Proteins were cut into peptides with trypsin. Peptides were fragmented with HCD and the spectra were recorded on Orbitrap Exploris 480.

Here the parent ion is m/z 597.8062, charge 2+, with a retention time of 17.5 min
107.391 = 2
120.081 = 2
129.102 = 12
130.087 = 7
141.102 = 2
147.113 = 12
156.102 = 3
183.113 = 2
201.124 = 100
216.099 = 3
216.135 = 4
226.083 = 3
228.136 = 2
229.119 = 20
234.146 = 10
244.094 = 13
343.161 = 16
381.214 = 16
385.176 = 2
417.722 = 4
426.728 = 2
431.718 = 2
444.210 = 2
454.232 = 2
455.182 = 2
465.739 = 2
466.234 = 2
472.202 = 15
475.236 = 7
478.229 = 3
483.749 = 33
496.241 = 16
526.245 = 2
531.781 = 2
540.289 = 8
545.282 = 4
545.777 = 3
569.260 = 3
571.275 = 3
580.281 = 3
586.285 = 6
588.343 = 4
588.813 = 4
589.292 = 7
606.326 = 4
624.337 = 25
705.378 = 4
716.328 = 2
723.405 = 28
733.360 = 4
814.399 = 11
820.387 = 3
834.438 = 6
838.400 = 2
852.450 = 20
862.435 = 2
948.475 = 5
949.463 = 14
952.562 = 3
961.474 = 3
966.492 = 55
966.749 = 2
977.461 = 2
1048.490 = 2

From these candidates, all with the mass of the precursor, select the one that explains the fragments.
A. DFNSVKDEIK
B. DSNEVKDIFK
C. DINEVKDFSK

Answer: C

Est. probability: 0.99
Peak annotations: y1 (147.113) | y2 (234.146) | y3 (381.214) | y4 (496.241) | y5 (624.337) | y6 (723.405) | y7 (852.450) | y7++ (426.728) | y8 (966.492) | y8++ (483.749) | y9++ (540.289) | b2 (229.119) | b3 (343.161) | b4 (472.202) | b5 (571.275) | b7 (814.399) | b8 (961.474) | b9 (1048.490) | y1-H2O (129.102) | y1-NH3 (130.087) | y2-H2O (216.135) | y4-H2O (478.229) | y5-H2O (606.326) | y7-H2O (834.438) | y7-H2O++ (417.722) | y8-H2O (948.475) | y8-NH3 (949.463) | y8-NH3++ (475.236) | y9-NH3++ (531.781) | b4-NH3 (455.182) | a2 (201.124) | a4 (444.210) | parent-NH3++ (589.292) | int NE-CO (216.099) | int NE-H2O (226.083) | int IN (228.136) | int NE (244.094) | imm F (120.081)